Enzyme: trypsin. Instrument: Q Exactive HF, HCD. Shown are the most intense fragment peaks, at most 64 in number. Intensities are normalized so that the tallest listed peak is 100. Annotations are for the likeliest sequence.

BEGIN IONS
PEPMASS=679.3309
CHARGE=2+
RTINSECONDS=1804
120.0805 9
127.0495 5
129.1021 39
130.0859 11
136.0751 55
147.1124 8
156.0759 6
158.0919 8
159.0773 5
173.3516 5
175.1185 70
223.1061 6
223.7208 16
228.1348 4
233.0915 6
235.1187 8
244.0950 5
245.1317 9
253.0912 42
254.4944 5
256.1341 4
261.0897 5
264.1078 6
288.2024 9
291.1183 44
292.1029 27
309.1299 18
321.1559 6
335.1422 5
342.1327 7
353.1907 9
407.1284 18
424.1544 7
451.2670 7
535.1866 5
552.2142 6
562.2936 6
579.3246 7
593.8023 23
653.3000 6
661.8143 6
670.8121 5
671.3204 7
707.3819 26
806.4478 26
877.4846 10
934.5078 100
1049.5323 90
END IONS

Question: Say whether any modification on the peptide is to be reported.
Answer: Negative.

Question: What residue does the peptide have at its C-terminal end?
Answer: R, arginine.

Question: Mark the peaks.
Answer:
175.1185 y1
288.2024 y2
451.2670 y3
579.3246 y4
707.3819 y5
806.4478 y6
877.4846 y7
934.5078 y8
1049.5323 y9
593.8023 y10++
309.1299 b3
424.1544 b4
552.2142 b6
158.0919 y1-NH3
562.2936 y4-NH3
291.1183 b3-H2O
292.1029 b3-NH3
407.1284 b4-NH3
535.1866 b6-NH3
670.8121 p-NH3++
228.1348 int. VQ
253.0912 int. HD
136.0751 Imm-Y

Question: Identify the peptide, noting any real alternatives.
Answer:
1. GNHDGAVQQYIR (near certain)